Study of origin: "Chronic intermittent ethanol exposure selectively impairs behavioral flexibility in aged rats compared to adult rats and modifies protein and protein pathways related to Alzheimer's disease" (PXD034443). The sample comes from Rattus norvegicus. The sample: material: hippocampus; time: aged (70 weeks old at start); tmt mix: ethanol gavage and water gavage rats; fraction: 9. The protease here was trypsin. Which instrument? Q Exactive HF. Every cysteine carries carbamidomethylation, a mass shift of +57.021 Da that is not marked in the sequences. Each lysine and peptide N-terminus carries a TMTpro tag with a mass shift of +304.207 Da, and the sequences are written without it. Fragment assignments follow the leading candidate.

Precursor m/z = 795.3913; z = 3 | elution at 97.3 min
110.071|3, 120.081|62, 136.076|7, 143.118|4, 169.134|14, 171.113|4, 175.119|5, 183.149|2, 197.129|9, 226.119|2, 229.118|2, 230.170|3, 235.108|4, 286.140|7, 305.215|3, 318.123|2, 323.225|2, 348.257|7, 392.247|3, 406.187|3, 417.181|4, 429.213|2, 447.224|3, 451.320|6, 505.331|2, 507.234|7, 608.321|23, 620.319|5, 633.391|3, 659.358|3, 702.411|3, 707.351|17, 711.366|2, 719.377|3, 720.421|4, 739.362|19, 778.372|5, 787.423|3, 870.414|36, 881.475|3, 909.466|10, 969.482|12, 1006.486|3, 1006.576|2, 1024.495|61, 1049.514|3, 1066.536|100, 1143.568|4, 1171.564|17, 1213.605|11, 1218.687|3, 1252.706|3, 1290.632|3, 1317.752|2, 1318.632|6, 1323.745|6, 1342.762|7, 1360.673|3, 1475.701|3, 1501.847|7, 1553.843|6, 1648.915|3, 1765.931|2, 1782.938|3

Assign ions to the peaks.
175.119 -> y1 +R, 406.187 -> y3 +AC, 507.234 -> y4 +T, 620.319 -> y5 +I, 707.351 -> y6 +S, 870.414 -> y7 +Y, 969.482 -> y8 +V, 1066.536 -> y9 +P, 1213.605 -> y10 +F, 1360.673 -> y11 +F, 1475.701 -> y12 +D, 392.247 -> b1 +S, 608.321 -> b3 +SE, 739.362 -> b4 +M, 909.466 -> b6 +GL, 1024.495 -> b7 +D, 1171.564 -> b8 +F, 1318.632 -> b9 +F, 318.123 -> y2-NH3, 1049.514 -> y9-NH3, 778.372 -> b5-H2O, 1006.486 -> b7-H2O, 711.366 -> a4, 881.475 -> a6, 1143.568 -> a8, 1290.632 -> a9, 143.118 -> int(GL-CO), 169.134 -> int(PV-CO), 171.113 -> int(GL), 197.129 -> int(PV), 229.118 -> int(LD), 286.140 -> int(GLD), 417.181 -> int(MGLD), 447.224 -> int(PVYS), 120.081 -> imm(F), 136.076 -> imm(Y), 305.215 -> intact tag

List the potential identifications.
SSEMGLDFFPVYSITACR, 0.99

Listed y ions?
y1, y3, y4, y5, y6, y7, y8, y9, y10, y11 and y12.